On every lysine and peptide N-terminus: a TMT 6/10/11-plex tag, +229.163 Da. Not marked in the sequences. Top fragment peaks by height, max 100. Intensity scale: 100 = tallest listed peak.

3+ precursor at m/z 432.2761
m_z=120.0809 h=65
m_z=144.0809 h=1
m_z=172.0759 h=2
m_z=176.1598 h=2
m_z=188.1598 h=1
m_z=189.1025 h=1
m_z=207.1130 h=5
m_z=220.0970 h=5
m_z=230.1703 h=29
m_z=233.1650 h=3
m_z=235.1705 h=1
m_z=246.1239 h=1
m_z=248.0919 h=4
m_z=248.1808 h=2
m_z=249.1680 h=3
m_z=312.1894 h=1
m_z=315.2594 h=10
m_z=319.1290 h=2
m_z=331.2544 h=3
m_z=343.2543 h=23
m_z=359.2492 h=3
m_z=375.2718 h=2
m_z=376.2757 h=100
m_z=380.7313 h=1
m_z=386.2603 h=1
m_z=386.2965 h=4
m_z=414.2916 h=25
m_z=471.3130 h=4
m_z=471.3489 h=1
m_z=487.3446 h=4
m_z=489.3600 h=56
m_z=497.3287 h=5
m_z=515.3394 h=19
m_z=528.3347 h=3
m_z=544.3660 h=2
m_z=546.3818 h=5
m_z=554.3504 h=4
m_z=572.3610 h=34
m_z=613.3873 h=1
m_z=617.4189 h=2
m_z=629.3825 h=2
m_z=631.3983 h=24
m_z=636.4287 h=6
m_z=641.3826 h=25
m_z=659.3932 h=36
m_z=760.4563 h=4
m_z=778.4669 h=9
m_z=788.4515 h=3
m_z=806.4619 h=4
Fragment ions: y1 +K 376.2757; y2 +L 489.3600; y3 +F 636.4287; b1 +L 343.2543; b2 +A 414.2916; b3 +T 515.3394; b4 +G 572.3610; b5 +S 659.3932; b6 +F 806.4619; y1-NH3 359.2492; y2-H2O 471.3489; b3-H2O 497.3287; b4-H2O 554.3504; b5-H2O 641.3826; b6-H2O 788.4515; a1 315.2594; a2 386.2965; a3 487.3446; a4 544.3660; a5 631.3983; a6 778.4669; imm. F 120.0809; tag ion 230.1703
Matches:
#1 LATGSFLK, confident, 99%
Modifications: only the fixed ones
Precursor error: +0.2 ppm
Matched intensity: 89%
Backbone bonds with an ion: 7 of 7
Protein match: Bifunctional phosphoribosylaminoimidazole carboxylase/phosphoribosylaminoimidazole succinocarboxamide synthetase (Paics, Q9I7S8)
Protein's organism: Drosophila melanogaster
Measured neutral mass: 1293.806 Da

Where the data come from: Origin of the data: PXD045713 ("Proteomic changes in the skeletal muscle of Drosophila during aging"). The sample was prepared from Drosophila melanogaster. Recorded for this sample: run type: fraction series; strain: w1118; material: thorax (skeletal muscle), male; mixed conditions: age 1 week and 8 weeks; fraction: 15. Peptides were produced with trypsin as the protease. Instrument: Orbitrap Fusion (fragmentation by HCD).